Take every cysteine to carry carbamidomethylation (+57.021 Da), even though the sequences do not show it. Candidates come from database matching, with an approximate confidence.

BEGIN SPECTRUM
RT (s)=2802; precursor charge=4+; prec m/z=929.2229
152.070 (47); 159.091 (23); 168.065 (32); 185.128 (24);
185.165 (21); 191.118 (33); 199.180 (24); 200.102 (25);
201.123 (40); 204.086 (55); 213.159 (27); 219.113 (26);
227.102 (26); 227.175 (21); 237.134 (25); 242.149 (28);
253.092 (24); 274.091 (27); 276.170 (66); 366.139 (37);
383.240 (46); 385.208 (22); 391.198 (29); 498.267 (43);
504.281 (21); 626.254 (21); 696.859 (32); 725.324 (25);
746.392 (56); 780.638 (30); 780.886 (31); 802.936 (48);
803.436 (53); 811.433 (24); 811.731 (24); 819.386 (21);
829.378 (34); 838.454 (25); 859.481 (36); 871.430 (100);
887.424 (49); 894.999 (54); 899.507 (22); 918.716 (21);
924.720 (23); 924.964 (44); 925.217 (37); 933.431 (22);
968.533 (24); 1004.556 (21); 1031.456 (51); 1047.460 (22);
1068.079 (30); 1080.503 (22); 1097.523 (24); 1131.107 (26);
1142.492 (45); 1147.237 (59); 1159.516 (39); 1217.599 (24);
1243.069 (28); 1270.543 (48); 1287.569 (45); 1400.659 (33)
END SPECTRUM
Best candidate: not identified

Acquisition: Sample conditions: material: plasma. The proteins underwent trypsin digestion. The technique used to fragment the peptides was HCD.